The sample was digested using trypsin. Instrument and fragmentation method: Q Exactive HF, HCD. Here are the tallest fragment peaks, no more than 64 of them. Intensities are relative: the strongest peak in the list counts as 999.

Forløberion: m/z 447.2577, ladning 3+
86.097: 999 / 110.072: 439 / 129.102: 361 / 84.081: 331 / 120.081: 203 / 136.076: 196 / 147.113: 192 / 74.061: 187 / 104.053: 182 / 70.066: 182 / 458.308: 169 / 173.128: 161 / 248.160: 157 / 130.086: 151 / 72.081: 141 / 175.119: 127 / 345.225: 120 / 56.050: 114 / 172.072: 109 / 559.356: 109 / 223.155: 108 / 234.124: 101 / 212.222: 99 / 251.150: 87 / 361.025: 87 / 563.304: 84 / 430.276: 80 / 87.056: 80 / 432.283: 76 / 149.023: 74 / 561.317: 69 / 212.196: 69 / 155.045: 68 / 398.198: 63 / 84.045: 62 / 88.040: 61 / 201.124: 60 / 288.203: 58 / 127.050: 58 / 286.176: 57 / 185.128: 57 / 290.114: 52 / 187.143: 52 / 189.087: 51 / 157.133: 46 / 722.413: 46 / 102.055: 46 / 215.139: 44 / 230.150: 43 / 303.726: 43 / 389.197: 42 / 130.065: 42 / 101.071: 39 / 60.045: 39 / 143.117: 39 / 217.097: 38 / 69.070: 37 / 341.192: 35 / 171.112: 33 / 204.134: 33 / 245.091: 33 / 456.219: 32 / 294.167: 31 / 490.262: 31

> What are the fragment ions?
147.113,y1
74.061,y1++
248.160,y2
432.283,y4
294.167,b2
563.304,b5
398.198,b7++
490.262,b9++
129.102,y1-H2O
130.086,y1-NH3
230.150,y2-H2O
389.197,b7-H2O++
157.133,internal-IA-CO
185.128,internal-IA
187.143,internal-TI-CO
215.139,internal-TI
286.176,internal-TIA
70.066,Imm-P
84.081,Imm-K-NH3
86.097,Imm-L/I
104.053,Imm-M
110.072,Imm-H

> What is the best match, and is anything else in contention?
  HRPTAMTIALTK (confidence 0.99)

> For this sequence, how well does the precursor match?
The expected m/z is 447.2553, making the error +5.3 ppm.

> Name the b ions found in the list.
b2, b5, b7 and b9.

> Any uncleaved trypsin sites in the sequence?
No missed cleavages.

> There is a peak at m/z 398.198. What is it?
m/z 398.198 is assigned as b7++, that is, the first 7 residues (HRPTAMT), charge 2+.